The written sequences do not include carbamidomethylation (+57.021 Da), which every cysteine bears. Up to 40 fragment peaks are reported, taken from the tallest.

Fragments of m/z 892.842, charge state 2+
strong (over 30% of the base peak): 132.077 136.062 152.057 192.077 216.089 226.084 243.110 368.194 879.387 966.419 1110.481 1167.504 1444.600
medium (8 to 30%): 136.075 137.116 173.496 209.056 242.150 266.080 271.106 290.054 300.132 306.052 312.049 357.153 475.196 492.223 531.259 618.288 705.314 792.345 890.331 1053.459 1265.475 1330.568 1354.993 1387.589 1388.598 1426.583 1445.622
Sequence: NQGGYGGSSSSSSYGS[Phospho]GR[Label:13C(6)15N(4)] 98%
Chemical formula: C60[13C]6H100N19[15N]4O33P; Theoretical neutral mass: 1783.6674 Da; Bonds covered: 6 of 17
Interpreted peaks: {"y2+": 242.150, "y8+": 890.331, "y13+": 1265.475, "b2+": 243.110, "b3+": 300.132, "b4+": 357.153, "y4-H3PO4+": 368.194, "y5-H3PO4+": 531.259, "y6-H3PO4+": 618.288, "y9-H3PO4+": 879.387, "y10-H3PO4+": 966.419, "y11-H3PO4+": 1053.459, "y12-H3PO4+": 1110.481, "y13-H3PO4+": 1167.504, "y14-H3PO4+": 1330.568, "y15-H3PO4+": 1387.589, "y16-H3PO4+": 1444.600, "b2-NH3+": 226.084, "imm Y": 136.075, "y15-H3PO4+ isotope": 1388.598, "y16-H3PO4+ isotope": 1445.622}

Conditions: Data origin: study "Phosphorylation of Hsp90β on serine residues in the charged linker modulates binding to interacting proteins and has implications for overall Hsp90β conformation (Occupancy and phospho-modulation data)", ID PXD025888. Source species: Homo sapiens. These spectra were measured on Orbitrap Fusion.